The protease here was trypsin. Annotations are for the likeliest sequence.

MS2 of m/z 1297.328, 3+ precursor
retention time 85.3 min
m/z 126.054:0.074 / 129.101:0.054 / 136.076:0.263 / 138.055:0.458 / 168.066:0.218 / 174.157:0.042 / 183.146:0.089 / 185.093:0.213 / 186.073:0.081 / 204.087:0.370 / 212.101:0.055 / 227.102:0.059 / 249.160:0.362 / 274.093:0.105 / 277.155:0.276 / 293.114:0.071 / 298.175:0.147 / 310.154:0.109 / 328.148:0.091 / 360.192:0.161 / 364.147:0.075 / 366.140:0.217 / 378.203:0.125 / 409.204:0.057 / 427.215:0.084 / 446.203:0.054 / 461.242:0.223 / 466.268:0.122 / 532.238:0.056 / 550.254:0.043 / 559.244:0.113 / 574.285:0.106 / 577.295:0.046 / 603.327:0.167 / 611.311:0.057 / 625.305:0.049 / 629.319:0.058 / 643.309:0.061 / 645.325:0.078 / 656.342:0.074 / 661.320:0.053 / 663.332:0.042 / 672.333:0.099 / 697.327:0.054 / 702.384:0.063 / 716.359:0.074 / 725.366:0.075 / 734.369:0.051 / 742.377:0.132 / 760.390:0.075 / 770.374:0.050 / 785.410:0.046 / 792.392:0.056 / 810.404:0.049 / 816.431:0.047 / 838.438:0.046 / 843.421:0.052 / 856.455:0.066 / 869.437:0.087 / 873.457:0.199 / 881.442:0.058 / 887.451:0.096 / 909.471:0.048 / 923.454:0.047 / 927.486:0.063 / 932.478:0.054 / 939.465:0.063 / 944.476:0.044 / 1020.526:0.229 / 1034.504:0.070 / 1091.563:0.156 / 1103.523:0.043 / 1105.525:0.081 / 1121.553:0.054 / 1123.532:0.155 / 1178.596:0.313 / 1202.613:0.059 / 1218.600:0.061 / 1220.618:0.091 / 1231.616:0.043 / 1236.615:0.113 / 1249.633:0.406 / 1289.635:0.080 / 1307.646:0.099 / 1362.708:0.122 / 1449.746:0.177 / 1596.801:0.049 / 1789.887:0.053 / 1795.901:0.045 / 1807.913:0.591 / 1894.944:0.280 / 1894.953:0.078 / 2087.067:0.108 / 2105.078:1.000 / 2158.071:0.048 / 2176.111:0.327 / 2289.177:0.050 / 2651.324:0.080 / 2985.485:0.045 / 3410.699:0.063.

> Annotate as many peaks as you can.
466.268 y4, 603.327 y5, 702.384 y6, 816.431 y7, 873.457 y8, 1020.526 y9, 1091.563 y10, 1178.596 y11, 1249.633 y12, 1362.708 y13, 1449.746 y14, 725.366 y14²⁺, 1596.801 y15, 1807.913 y17, 1894.944 y18, 2105.078 y20, 2176.111 y21, 2289.177 y22, 2985.485 y28, 277.155 b2, 378.203 b3, 129.101 y1-H2O, 1231.616 y12-H2O, 1789.887 y17-H2O, 939.465 y18-NH3²⁺, 2087.067 y20-H2O, 1236.615 y24-NH3²⁺, 360.192 b3-H2O, 461.242 b4-H2O, 887.451 b8-H2O, 1034.504 b9-H2O, 1121.553 b10-H2O, 1220.618 b11-H2O, 249.160 a2, 185.093 internal-SP, 212.101 internal-PN, 227.102 internal-PE, 293.114 internal-YE, 298.175 internal-PIS, 328.148 internal-TPE, 364.147 internal-YEA, 427.215 internal-PETV, 446.203 internal-SPNF, 574.285 internal-PETVF, 656.342 internal-PISPNF, 661.320 internal-PETVFS, 136.076 Imm-Y

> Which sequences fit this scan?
{"LYTTPETVFSVYEALAPISPNFSIASAFGNVHGVYK": 0.99}

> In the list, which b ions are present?
b2 and b3.

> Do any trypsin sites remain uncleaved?
No.

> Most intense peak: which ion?
That peak, m/z 2105.078, is y20: the last 20 residues (PISPNFSIASAFGNVHGVYK), charge 1+.